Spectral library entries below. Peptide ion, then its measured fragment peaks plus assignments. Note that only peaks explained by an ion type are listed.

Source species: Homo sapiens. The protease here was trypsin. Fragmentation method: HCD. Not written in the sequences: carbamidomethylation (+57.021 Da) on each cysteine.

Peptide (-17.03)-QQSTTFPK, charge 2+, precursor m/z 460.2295
70.066 : 0.199 [imm(P)]
74.061 : 0.042 [imm(T)]
84.045 : 0.347 [a1]
84.081 : 0.186 [imm(K-NH3)]
101.071 : 0.016 [imm(Q)]
101.108 : 0.017 [imm(K)]
120.081 : 0.088 [imm(F)]
129.102 : 0.220 [y1-H2O]
130.086 : 0.148 [y1-NH3]
147.113 : 0.341 [y1]
161.092 : 0.050 [internal ST-CO]
171.076 : 0.053 [internal ST-H2O]
189.087 : 0.030 [internal ST]
212.103 : 0.228 [a2]
222.087 : 0.035 [b2-H2O]
223.072 : 0.082 [b2-NH3]
226.155 : 0.123 [y2-H2O]
240.098 : 0.498 [b2]
244.165 : 1.000 [y2]
309.120 : 0.026 [b3-H2O]
310.104 : 0.039 [b3-NH3]
327.130 : 0.111 [b3]
391.234 : 0.269 [y3]
410.167 : 0.053 [b4-H2O]
492.281 : 0.179 [y4]
511.214 : 0.091 [b5-H2O]
593.330 : 0.131 [y5]
680.361 : 0.225 [y6]
P(correct): 99%

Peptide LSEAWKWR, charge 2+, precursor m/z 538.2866
159.091 : 0.236 [imm(W)]
173.128 : 0.349 [a2]
175.119 : 0.448 [y1]
183.112 : 0.404 [b2-H2O]
189.087 : 0.120 [internal SE-CO]
199.071 : 0.073 [internal SE-H2O]
201.086 : 0.056 [internal EA]
201.123 : 0.301 [b2]
217.081 : 0.176 [internal SE]
288.118 : 0.153 [internal SEA]
312.154 : 0.275 [b3-H2O]
315.179 : 0.085 [internal WK]
330.165 : 0.104 [b3]
338.189 : 0.079 [y4 2+]
361.197 : 0.448 [y2]
373.707 : 0.256 [y5 2+]
401.203 : 0.105 [b4]
429.223 : 0.273 [y6-H2O 2+]
438.228 : 0.198 [y6 2+]
472.739 : 0.062 [y7-H2O 2+]
481.744 : 0.871 [y7 2+]
489.293 : 0.565 [y3]
529.282 : 0.082 [p-H2O 2+]
658.349 : 0.064 [y4-NH3]
675.371 : 0.898 [y4]
729.382 : 0.066 [y5-NH3]
746.407 : 1.000 [y5]
858.430 : 0.080 [y6-NH3]
875.450 : 0.751 [y6]
944.470 : 0.085 [y7-H2O]
945.462 : 0.098 [y7-NH3]
962.483 : 0.913 [y7]
P(correct): 99%

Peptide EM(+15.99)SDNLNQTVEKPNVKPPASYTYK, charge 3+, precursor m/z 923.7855
129.102 : 0.301 [y1-H2O]
130.086 : 0.073 [y1-NH3]
136.076 : 0.117 [imm(Y)]
147.113 : 0.114 [y1]
212.102 : 0.118 [internal PN]
213.087 : 0.150 [b2-CH4SO]
229.118 : 0.060 [internal VE]
259.074 : 0.399 [b2-H2O]
266.150 : 0.063 [internal PPA]
277.085 : 0.143 [b2]
310.176 : 0.124 [y2]
311.170 : 0.142 [internal PNV]
317.110 : 0.145 [internal SDN]
346.106 : 0.083 [b3-H2O]
411.222 : 0.086 [y3]
439.264 : 0.119 [internal KPNV]
461.132 : 0.134 [b4-H2O]
463.733 : 0.055 [y8 2+]
470.237 : 0.056 [internal NLNQ]
479.144 : 0.081 [b4]
568.308 : 0.054 [y10-H2O 2+]
574.285 : 0.068 [y4]
575.174 : 0.091 [b5-H2O]
576.159 : 0.069 [b5-NH3]
617.291 : 0.070 [internal PPASYT]
682.860 : 0.102 [y12 2+]
688.259 : 0.178 [b6-H2O]
706.266 : 0.071 [b6]
746.907 : 0.083 [y13 2+]
829.408 : 0.173 [y7]
908.442 : 0.071 [y8-H2O]
926.462 : 1.000 [y8]
1032.535 : 0.130 [y18 2+]
1054.557 : 0.161 [y9]
1089.074 : 0.071 [y19 2+]
1146.085 : 0.057 [y20 2+]
1247.112 : 0.070 [y22 2+]
1347.683 : 0.054 [y12-NH3]
1364.717 : 0.433 [y12]
P(correct): 99%